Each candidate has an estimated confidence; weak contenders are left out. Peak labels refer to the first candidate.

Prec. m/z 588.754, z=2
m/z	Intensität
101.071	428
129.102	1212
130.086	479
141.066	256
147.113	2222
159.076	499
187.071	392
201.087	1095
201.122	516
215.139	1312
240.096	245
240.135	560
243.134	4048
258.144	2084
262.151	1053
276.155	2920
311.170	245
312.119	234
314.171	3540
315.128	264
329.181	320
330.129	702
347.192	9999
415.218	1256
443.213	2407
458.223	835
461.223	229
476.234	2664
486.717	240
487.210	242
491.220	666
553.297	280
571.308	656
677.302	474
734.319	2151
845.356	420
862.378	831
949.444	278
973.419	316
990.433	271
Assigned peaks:
m/z 101.071: immonium Q
m/z 159.076: a(2)
m/z 187.071: b(2)
m/z 262.151: y(2)
m/z 315.128: b(3)
m/z 486.717: y(8)-H2O++
m/z 487.210: y(8)-NH3++
m/z 491.220: y(4)
m/z 677.302: y(5)
m/z 734.319: y(6)
m/z 845.356: y(7)-NH3
m/z 862.378: y(7)
m/z 990.433: y(8)
Peptide: GEQQGWNDSR 99%
Modified residues: none
Formula: C47H69N17O19
Intensity explained: 16%
Order not fixed by the main ion series: G1-E2, N7-D8, S9-R10

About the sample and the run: Digestion protease: trypsin. The experiment used Orbitrap Fusion Lumos as its mass spectrometer.